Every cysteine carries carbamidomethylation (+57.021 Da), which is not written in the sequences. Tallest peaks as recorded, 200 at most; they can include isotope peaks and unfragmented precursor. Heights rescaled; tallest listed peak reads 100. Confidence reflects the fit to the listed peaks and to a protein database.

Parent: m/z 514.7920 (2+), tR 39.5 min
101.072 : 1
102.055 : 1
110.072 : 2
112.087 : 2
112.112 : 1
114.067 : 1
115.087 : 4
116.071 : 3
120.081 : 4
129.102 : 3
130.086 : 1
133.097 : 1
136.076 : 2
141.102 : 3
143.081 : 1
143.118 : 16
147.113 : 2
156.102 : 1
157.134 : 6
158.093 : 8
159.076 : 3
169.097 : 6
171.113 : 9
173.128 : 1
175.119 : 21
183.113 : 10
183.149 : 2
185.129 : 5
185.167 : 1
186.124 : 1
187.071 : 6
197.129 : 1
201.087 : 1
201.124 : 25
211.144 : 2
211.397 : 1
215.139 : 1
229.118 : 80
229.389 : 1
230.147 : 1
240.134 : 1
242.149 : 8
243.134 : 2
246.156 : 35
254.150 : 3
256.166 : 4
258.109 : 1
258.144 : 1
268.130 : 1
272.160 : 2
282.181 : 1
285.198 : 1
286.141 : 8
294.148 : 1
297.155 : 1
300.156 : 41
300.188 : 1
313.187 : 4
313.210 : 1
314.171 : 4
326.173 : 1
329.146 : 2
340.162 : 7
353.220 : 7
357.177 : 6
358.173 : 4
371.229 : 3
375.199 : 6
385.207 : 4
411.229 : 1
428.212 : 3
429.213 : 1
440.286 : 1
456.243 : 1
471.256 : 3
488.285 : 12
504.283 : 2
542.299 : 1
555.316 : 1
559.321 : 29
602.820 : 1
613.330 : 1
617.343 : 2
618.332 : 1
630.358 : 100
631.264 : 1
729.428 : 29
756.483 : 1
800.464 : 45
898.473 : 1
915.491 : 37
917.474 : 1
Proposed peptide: IDAVAAIEAR (confident)
Mods: none | Elemental formula: C44H77N13O15 | Calculated mass: 1027.5662 Da | Precursor mass error: +3.1 ppm | Explained intensity: 85% | Bonds covered: 9 of 9 | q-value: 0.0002 | Order not fixed by the main ion series: none
Fragment assignments:
y(1) +R 175.12
y(2) +A 246.16
y(3) +E 375.20
y(4) +I 488.29
y(5) +A 559.32
y(6) +A 630.36
y(7) +V 729.43
y(8) +A 800.46
y(9) +D 915.49
b(2) +ID 229.12
b(3) +A 300.16
y(1)-NH3 158.09
y(3)-NH3 358.17
y(4)-NH3 471.26
y(5)-NH3 542.30
y(6)-NH3 613.33
a(2) 201.12
a(3) 272.16
AA-CO internal 115.09
AA internal 143.08
AV-CO internal 143.12
AI-CO internal 157.13
DA-CO internal 159.08
AV internal 171.11
AI internal 185.13
DA internal 187.07
EA internal 201.09
IE-CO internal 215.14
AVA internal 242.15
IE internal 243.13
AAI internal 256.17
DAV internal 286.14
AVAA internal 313.19
AIE internal 314.17
DAVA internal 357.18
AAIE internal 385.21
immonium E 102.06
immonium R-NH3 112.09

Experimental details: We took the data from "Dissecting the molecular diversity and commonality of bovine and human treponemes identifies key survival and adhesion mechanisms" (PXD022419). The protein sample was treated with trypsin for digestion. Acquisition was done on Q Exactive.